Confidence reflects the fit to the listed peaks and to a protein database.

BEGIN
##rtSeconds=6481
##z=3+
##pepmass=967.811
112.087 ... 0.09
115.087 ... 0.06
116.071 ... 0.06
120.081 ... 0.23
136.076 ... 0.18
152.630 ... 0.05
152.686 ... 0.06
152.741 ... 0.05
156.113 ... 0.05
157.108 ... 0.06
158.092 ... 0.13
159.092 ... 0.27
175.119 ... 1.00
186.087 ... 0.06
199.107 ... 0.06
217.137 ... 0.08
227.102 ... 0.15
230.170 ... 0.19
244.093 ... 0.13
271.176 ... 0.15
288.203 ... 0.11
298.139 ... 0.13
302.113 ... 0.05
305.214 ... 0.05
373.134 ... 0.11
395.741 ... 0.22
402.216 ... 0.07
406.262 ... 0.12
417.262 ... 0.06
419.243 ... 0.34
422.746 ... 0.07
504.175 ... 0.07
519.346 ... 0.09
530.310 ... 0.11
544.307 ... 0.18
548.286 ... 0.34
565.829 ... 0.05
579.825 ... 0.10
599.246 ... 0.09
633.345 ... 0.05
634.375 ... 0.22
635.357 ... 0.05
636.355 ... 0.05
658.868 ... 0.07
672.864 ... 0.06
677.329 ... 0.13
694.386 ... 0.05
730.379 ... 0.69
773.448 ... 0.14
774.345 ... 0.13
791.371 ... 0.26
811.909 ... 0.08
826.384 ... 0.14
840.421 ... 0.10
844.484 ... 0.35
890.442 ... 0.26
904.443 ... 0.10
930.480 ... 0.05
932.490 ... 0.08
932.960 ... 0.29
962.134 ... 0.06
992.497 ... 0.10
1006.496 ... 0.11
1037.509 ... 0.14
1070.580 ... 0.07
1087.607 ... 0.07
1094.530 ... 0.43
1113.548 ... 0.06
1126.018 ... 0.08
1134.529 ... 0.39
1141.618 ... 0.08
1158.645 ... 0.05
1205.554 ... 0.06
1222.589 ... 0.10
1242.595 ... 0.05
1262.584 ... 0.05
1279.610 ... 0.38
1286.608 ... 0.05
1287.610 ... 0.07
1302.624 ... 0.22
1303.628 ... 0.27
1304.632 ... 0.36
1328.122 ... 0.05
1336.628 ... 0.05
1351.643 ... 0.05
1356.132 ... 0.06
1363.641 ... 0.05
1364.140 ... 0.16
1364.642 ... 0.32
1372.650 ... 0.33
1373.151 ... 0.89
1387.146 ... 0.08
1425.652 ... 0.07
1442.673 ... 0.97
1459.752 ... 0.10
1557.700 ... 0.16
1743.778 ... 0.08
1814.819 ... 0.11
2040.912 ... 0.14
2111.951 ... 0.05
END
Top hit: [TMTpro]-TLDRAPEAWDYGQGFVNEEMIR
Confidence: 99%
PTMs: a TMTpro tag on the N-terminus
Molecular formula: C122[13C]7H194N32[15N]2O40S
Share of listed intensity explained: 71%
Backbone bonds with an ion: 20 of 21
Protein: NADH-cytochrome b5 reductase 3 (CYB5R3, P00387)
Protein positions: 238-259
Observed mass: 2900.411 Da
Order taken from the database: P6-E7
Matched peaks:
112.087,R-NH3 immonium
120.081,F immonium
136.076,Y immonium
157.108,y1-H2O
158.092,y1-NH3
159.092,W immonium
175.119,y1
186.087,internal GQ
199.107,internal PE-CO
227.102,internal PE
244.093,internal NE
271.176,y2-NH3
288.203,y2
298.139,internal APE
302.113,internal WD
305.214,intact tag
373.134,internal NEE
395.741,b4 2+
402.216,y3-NH3
406.262,b1
419.243,y3
422.746,b5-NH3 2+
504.175,internal NEEM
519.346,b2
544.307,b7 2+
548.286,y4
579.825,b8 2+
599.246,internal PEAWD
634.375,b3
672.864,b9 2+
677.329,y5
730.379,b10 2+
773.448,b4-NH3
774.345,y6-NH3
791.371,y6
811.909,b11 2+
840.421,b12 2+
844.484,b5-NH3
890.442,y7
904.443,b13 2+
932.960,b14 2+
962.134,parent-NH3 3+
1006.496,b15 2+
1037.509,y8
1070.580,b7-NH3
1087.607,b7
1094.530,y9
1126.018,y19-NH3 2+
1134.529,y19 2+
1141.618,b8-NH3
1158.645,b8
1205.554,y10-NH3
1222.589,y10
1262.584,y11-NH3
1279.610,y11
1425.652,y12-NH3
1442.673,y12
1459.752,b10
1557.700,y13
1743.778,y14
1814.819,y15
2040.912,y17
2111.951,y18

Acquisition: Organism(s): Homo sapiens. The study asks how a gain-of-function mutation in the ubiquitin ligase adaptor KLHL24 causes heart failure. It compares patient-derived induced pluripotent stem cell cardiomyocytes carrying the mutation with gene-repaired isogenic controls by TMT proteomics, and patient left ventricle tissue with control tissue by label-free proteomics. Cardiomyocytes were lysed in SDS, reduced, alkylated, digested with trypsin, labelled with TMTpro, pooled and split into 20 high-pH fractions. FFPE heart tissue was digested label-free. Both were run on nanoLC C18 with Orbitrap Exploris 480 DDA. Cleaved with trypsin. The instrument in this experiment was Orbitrap Exploris 480; ions were fragmented by HCD.